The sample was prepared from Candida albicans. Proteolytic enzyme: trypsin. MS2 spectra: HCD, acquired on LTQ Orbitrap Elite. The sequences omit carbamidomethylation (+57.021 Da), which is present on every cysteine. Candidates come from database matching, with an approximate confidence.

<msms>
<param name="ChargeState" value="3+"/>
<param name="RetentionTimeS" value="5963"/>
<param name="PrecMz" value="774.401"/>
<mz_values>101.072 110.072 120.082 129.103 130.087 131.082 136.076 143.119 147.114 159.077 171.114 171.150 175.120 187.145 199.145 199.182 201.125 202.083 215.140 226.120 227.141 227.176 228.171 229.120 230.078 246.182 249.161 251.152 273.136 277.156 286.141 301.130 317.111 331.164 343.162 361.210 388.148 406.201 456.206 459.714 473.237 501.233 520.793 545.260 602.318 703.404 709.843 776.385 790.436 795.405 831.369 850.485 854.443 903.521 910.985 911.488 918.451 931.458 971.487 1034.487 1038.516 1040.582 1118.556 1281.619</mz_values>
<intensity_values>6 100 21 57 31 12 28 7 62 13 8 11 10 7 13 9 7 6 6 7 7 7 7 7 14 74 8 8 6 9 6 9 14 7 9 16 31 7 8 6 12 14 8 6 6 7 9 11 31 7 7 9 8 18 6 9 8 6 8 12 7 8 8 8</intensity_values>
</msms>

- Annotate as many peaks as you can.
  [(147.114, "y1"), (246.182, "y2"), (361.210, "y3"), (703.404, "y7"), (790.436, "y8"), (903.521, "y9"), (1040.582, "y10"), (520.793, "y10^2"), (854.443, "y15^2"), (910.985, "y16^2"), (159.077, "b2"), (388.148, "b4"), (501.233, "b5"), (971.487, "b9"), (1118.556, "b10"), (1281.619, "b11"), (709.843, "b12^2"), (931.458, "b17^2"), (1038.516, "b19^2"), (129.103, "y1-18"), (130.087, "y1-17"), (228.171, "y2-18"), (131.082, "a2"), (473.237, "a5"), (143.119, "internal AV-28"), (171.114, "internal AV"), (199.182, "internal LI-28"), (201.125, "internal LS"), (202.083, "internal SN"), (227.176, "internal LI"), (229.120, "internal DL"), (230.078, "internal ND"), (251.152, "internal HL"), (273.136, "internal YH-28"), (286.141, "internal AVD"), (301.130, "internal YH"), (317.111, "internal SND"), (331.164, "internal STAA"), (343.162, "internal NDL"), (110.072, "Imm-H"), (120.082, "Imm-F"), (136.076, "Imm-Y"), (911.488, "y16^2+i")]

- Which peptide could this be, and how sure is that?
  ASNDLINKDFYHLSTAAVDVK
Probability correct: 99%